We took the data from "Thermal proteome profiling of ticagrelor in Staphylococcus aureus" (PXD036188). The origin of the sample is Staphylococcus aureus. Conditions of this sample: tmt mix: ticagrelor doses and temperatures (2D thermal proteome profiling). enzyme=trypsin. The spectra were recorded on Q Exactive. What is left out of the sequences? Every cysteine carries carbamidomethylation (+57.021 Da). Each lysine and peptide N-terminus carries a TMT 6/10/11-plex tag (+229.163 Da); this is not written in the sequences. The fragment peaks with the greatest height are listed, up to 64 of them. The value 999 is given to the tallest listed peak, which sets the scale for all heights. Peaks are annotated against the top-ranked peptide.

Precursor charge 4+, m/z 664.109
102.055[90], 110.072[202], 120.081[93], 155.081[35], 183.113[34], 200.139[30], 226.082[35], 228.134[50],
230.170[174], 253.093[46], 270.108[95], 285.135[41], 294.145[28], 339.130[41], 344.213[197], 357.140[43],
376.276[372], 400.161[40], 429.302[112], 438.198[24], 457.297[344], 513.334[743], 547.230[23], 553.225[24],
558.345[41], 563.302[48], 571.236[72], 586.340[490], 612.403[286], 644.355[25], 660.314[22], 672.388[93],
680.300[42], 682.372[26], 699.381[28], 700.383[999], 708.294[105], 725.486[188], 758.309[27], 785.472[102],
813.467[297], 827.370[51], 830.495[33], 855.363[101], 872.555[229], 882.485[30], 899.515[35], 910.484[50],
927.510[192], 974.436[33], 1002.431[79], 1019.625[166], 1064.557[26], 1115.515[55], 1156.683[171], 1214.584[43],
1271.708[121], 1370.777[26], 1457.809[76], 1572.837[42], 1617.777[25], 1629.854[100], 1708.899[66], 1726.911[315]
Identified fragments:
m/z 102.055: immonium E
m/z 110.072: immonium H
m/z 120.081: immonium F
m/z 155.081: internal PG
m/z 200.139: internal NL-CO
m/z 228.134: internal NL
m/z 230.170: tag ion
m/z 253.093: internal DH
m/z 270.108: internal PGD
m/z 285.135: internal HF
m/z 344.213: b1
m/z 357.140: internal PGDS
m/z 376.276: y1
m/z 400.161: internal DHF
m/z 429.302: a2
m/z 457.297: b2
m/z 513.334: y2
m/z 547.230: internal DHFF
m/z 558.345: a3
m/z 571.236: internal PGDSVD
m/z 586.340: b3
m/z 612.403: y3
m/z 672.388: a4
m/z 682.372: b4-H2O
m/z 700.383: b4
m/z 725.486: y4
m/z 785.472: a5
m/z 813.467: b5
m/z 872.555: y5
m/z 899.515: a6
m/z 910.484: b6-NH3
m/z 927.510: b6
m/z 1019.625: y6
m/z 1064.557: b8-NH3
m/z 1156.683: y7
m/z 1271.708: y8
m/z 1370.777: y9
m/z 1457.809: y10
m/z 1572.837: y11
m/z 1617.777: b13-NH3
m/z 1629.854: y12
m/z 1708.899: y13-H2O
m/z 1726.911: y13
ID: NIENLNPGDSVDHFFLVHK (high)
Modifications: only the fixed ones
Formula: C115[13C]8H187N29[15N]2O34
Theoretical neutral mass: 2652.4066 Da
Bonds covered: 18 of 18
Observed mass: 2652.407 Da